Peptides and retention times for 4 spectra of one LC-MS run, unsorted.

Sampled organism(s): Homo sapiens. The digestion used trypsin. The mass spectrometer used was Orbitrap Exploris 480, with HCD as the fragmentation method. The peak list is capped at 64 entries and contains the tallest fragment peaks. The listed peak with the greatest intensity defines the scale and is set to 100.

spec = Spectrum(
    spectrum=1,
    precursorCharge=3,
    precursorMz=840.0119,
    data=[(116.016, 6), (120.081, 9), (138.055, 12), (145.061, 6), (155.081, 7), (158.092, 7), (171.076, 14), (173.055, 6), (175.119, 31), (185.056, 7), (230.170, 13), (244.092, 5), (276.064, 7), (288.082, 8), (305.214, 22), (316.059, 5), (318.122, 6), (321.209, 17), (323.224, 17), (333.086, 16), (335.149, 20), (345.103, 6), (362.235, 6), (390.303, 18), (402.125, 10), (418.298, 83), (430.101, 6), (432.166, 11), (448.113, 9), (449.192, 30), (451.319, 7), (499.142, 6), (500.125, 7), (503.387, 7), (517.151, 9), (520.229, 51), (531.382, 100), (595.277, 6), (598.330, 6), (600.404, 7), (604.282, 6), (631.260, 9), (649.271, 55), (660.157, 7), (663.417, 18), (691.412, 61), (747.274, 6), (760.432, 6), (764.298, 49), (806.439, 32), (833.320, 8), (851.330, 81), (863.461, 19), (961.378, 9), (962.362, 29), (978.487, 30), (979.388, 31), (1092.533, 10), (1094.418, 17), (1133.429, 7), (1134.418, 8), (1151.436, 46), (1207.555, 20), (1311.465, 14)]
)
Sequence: (tmtpro)-LLC(cam)N(deam)GDNDC(cam)GDQSDEANC(cam)R
Est. probability: 99%
Alternatives: nothing close
Peaks accounted for:
145.06,N(deam)G-CO internal
158.09,y1-NH3
173.06,N(deam)G internal
175.12,y1
244.09,DQ internal
276.06,C(cam)N(deam) internal
288.08,N(deam)GD internal
305.21,whole tag
318.12,y2-NH3
333.09,C(cam)N(deam)G internal
335.15,y2
345.10,DND internal
390.30,a1
402.13,N(deam)GDN internal
418.30,b1
432.17,y3-NH3
448.11,C(cam)N(deam)GD internal
449.19,y3
503.39,a2
520.23,y4
531.38,b2
631.26,y5-H2O
649.27,y5
663.42,a3
691.41,b3
747.27,y6-NH3
764.30,y6
806.44,b4
833.32,y7-H2O
851.33,y7
863.46,b5
961.38,y8-H2O
962.36,y8-NH3
978.49,b6
979.39,y8
1092.53,b7
1094.42,y9
1133.43,y10-H2O
1134.42,y10-NH3
1151.44,y10
1207.56,b8
1311.47,y11
Elution time: 54.6 minutes

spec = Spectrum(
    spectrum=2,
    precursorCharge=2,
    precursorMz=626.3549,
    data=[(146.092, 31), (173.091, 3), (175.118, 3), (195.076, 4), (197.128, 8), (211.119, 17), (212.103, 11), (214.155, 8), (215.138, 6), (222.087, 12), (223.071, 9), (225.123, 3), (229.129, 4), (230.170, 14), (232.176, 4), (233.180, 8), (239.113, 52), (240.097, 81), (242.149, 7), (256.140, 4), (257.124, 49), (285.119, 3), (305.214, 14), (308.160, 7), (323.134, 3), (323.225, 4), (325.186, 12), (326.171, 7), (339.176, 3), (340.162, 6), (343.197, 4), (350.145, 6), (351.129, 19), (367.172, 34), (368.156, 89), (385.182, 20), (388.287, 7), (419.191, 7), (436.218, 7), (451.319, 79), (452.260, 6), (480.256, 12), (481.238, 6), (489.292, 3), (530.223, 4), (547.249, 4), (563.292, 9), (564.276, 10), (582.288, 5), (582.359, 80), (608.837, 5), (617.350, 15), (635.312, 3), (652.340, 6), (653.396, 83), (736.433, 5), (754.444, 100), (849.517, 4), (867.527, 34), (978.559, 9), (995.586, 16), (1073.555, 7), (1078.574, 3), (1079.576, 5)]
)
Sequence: QQQLTAMK(tmtpro)
Est. probability: 99%
Alternatives: nothing close
Peaks accounted for:
173.09,TA internal
197.13,LT-H2O internal
214.16,QL-CO internal
215.14,LT internal
229.13,a2
239.11,b2-H2O
240.10,b2-NH3
242.15,QL internal
257.12,b2
305.21,whole tag
325.19,QLT-H2O internal
343.20,QLT internal
367.17,b3-H2O
368.16,b3-NH3
385.18,b3
451.32,y1
480.26,b4-H2O
481.24,b4-NH3
489.29,y6-H2O 2+
582.29,b5-NH3
582.36,y2
617.35,precursor-H2O 2+
652.34,b6-H2O
653.40,y3
736.43,y4-H2O
754.44,y4
849.52,y5-H2O
867.53,y5
978.56,y6-NH3
995.59,y6
Elution time: 41.7 minutes

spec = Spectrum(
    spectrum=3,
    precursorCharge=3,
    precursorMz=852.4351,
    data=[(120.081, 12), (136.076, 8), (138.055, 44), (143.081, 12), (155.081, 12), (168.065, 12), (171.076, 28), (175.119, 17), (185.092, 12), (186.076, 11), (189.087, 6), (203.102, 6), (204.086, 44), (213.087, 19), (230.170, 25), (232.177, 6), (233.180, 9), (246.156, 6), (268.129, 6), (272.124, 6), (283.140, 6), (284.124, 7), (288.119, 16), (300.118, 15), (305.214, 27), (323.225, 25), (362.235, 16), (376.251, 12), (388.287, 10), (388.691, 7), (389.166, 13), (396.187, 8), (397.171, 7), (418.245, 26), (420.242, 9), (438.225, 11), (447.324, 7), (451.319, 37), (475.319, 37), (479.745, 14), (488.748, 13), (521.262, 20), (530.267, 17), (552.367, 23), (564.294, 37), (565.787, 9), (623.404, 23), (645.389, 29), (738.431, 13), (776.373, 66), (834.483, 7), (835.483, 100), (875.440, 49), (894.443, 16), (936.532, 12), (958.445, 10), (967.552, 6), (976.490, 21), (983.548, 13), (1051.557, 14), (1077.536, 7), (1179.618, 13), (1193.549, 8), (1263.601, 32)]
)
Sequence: (tmtpro)-DGSPDVTTADIGAN(deam)TPDATK(tmtpro)
Est. probability: 99%
Alternatives: nothing close
Peaks accounted for:
185.09,SP internal
203.10,TT internal
213.09,PD internal
284.12,PDA internal
288.12,TAD internal
300.12,SPD internal
305.21,whole tag
389.17,TTAD internal
418.25,y5 2+
420.24,b1
451.32,y1
552.37,y2
564.29,b3
623.40,y3
738.43,y4
776.37,b5
835.48,y5
875.44,b6
936.53,y6
976.49,b7
1051.56,y7
1077.54,b8
1179.62,y9
1263.60,b10
Elution time: 69.0 minutes

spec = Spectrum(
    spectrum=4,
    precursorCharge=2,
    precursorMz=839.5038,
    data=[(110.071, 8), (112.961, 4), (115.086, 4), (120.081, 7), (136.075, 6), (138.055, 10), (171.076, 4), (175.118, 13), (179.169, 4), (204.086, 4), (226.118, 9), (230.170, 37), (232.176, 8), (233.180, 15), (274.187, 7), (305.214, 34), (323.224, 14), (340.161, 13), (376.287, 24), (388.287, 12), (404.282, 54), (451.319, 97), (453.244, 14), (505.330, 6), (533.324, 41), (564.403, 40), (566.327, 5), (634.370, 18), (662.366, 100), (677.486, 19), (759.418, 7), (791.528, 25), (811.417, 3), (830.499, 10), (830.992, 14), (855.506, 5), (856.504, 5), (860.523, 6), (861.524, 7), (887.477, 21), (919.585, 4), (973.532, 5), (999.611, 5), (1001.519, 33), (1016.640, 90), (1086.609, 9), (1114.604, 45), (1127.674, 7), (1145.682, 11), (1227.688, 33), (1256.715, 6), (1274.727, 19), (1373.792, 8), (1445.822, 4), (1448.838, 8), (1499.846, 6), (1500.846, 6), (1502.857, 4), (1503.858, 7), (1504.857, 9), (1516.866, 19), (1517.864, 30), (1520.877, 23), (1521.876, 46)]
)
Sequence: (tmtpro)-VEEPQNLIK(tmtpro)
Est. probability: 99%
Alternatives: nothing close
Peaks accounted for:
226.12,PQ internal
305.21,whole tag
340.16,PQN internal
376.29,a1
404.28,b1
451.32,y1
453.24,PQNL internal
505.33,a2
533.32,b2
564.40,y2
566.33,PQNLI internal
634.37,a3
662.37,b3
677.49,y3
759.42,b4
791.53,y4
830.50,precursor-H2O 2+
830.99,precursor-NH3 2+
887.48,b5
919.59,y5
999.61,y6-NH3
1001.52,b6
1016.64,y6
1086.61,a7
1114.60,b7
1127.67,y7-H2O
1145.68,y7
1227.69,b8
1256.72,y8-H2O
1274.73,y8
Elution time: 73.1 minutes